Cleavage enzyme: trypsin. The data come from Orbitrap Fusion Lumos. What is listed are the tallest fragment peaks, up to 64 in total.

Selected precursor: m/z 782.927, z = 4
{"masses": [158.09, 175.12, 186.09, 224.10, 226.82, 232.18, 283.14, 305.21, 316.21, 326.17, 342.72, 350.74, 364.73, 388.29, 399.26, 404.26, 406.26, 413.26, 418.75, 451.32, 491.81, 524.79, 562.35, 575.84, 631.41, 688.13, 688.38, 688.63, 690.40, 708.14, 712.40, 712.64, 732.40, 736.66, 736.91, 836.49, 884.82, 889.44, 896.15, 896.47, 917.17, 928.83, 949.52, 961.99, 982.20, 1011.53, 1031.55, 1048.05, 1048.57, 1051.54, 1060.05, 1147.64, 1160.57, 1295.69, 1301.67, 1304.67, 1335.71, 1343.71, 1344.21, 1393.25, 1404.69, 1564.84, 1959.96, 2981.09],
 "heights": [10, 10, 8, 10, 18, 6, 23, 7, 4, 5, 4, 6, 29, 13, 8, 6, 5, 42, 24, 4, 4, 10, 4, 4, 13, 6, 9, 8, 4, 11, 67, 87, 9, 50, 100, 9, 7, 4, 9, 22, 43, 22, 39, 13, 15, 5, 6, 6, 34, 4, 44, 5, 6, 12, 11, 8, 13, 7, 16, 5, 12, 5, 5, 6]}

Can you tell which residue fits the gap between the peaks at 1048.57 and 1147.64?
Peak-to-peak difference 99.07; matches valine (V), residue mass 99.07.

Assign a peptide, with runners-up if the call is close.
NAPPPTK[+304.2071]PVETQTQSTVPDK[+304.2071]NDR, confident

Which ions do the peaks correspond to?
158.09 (a2); 175.12 (y1); 186.09 (b2); 283.14 (b3); 305.21 (tag ion); 326.17 (internal-PVE); 418.75 (y4(2+)); 524.79 (y6(2+)); 631.41 (internal-PTK[+304.2071]); 712.40 (y20(4+)); 712.64 (y20(4+) 13C); 732.40 (y10(2+)); 736.66 (y21(4+)); 736.91 (y21(4+) 13C); 836.49 (y4); 884.82 (y18(3+)); 917.17 (y19(3+)); 949.52 (y20(3+)); 961.99 (y14(2+)); 1011.53 (y15(2+)); 1031.55 (y6-NH3); 1048.57 (y6); 1051.54 (y16-NH3(2+)); 1060.05 (y16(2+)); 1147.64 (y7); 1335.71 (y9); 1564.84 (precursor(2+))